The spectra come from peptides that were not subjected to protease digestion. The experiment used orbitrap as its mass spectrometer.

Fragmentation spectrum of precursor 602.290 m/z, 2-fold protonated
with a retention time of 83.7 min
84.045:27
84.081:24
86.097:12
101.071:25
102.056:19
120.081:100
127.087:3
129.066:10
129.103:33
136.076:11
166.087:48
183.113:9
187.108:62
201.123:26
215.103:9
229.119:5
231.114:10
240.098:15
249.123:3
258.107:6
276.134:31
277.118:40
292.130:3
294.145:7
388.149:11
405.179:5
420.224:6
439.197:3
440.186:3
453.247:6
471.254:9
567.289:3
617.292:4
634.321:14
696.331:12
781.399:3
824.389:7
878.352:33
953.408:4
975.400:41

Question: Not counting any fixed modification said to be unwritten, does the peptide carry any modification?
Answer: No, none to report.

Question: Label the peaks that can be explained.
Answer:
y1 +F 166.087
y2 +Q 294.145
b2 +DV 215.103
b4 +KQ 471.254
b5 +Y 634.321
y2-18 276.134
y2-17 277.118
y3-18 405.179
b4-18 453.247
b5-17 617.292
a2 187.108
int(EQ-18) 240.098
int(EQ) 258.107
int(QY) 292.130
int(KQY) 420.224
int(QYF) 439.197
int(KQYF) 567.289
imm(E-18) 84.045
imm(K-17) 84.081
imm(Q) 101.071
imm(E) 102.056
imm(F) 120.081
imm(Y) 136.076

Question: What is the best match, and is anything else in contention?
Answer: DVKQYFEQF
Conf.: 0.99

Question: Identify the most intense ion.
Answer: m/z 120.081 is labelled imm(F), which refers to the immonium ion of phenylalanine.

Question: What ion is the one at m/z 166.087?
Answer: That's y1 at m/z 166.087, in other words the last residue (F), charge 1+.

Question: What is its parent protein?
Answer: RNA-binding protein Musashi homolog 1 (MSI1, O43347), residues 124 to 132 (other genes whose proteins hold it: 1).